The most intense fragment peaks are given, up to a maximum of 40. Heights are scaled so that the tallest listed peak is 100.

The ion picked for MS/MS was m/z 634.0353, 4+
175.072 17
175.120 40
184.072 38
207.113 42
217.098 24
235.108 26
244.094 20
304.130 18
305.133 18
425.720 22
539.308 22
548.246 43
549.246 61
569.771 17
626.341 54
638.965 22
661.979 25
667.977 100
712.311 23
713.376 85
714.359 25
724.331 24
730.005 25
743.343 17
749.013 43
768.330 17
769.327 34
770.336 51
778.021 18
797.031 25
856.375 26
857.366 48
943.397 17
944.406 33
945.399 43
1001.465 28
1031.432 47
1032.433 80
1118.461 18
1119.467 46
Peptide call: [+57.0215]-SGSGWSSSRGPYESGSGHSSGLGHR
Estimated confidence: 75%
Also possible: SGSGWSSSRGPYE[+57.0215]SGSGHSSGLGHR, 10%
From protein: Hornerin (HRNR, Q86YZ3)
Matched peaks (top candidate): 175.120 = y1 | 539.308 = y5 | 626.341 = y6 | 713.376 = y7 | 425.720 = y8(2+) | 569.771 = y12(2+) | 638.965 = y19(3+) | 1001.465 = y20(2+) | 667.977 = y20(3+) | 730.005 = y21(3+) | 749.013 = y22(3+) | 778.021 = y23(3+) | 797.031 = y24(3+) | 770.336 = b15(2+) | 184.072 = b2-H2O | 945.399 = b19-H2O(2+) | 175.072 = int. SS

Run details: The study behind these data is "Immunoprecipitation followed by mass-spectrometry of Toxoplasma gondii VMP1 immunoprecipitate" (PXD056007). Sampled organism(s): Toxoplasma gondii RH. Conditions of this sample: strain: RH TIR1; material: tachyzoites grown in human foreskin fibroblasts; genotype: parental (RHTIR1); treatment: no auxin (IAA); time: 48 h post-infection; extract: anti-HA immunoprecipitate. The proteins had been digested by trypsin. These are HCD spectra acquired on Q Exactive HF.